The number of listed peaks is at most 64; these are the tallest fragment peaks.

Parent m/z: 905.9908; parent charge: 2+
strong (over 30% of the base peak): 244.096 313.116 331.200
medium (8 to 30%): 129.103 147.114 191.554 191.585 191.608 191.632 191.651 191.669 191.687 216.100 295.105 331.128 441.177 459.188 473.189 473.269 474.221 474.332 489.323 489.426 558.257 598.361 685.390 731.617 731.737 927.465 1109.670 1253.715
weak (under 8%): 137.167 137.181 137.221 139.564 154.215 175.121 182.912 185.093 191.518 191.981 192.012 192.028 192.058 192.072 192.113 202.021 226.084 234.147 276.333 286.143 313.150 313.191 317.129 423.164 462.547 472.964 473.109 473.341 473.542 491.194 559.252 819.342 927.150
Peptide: (fo)-GGTSQVGSPTLLSPAVPSK
Estimated probability: 85%
PTMs: formylation on the N-terminus
Bonds covered: 10 of 18
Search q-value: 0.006
From protein: Structure-specific endonuclease subunit SLX4 (SLX4, Q8IY92)
Protein positions: 1063-1081
Peaks accounted for:
129.103	y1-H2O
147.114	y1
185.093	internal SP
216.100	a3
226.084	b3-H2O
234.147	y2
244.096	b3
286.143	internal SPT
313.116	b4-H2O
313.191	y3-H2O
331.128	b4
331.200	y3
441.177	b5-H2O
459.188	b5
558.257	b6
598.361	y6
685.390	y7
1109.670	y11
1253.715	y13

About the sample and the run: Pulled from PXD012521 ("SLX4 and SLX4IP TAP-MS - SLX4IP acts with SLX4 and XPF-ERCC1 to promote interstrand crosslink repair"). The sample was taken from Homo sapiens. Sample conditions: strain: HEK293T; material: cells; treatment: mitomycin C; dose: 100 ng/ml; time: 24 h; extract: tandem affinity purification (streptavidin and S-protein beads). Protease: trypsin. The measurements used Q Exactive as the mass spectrometer and HCD for fragmentation.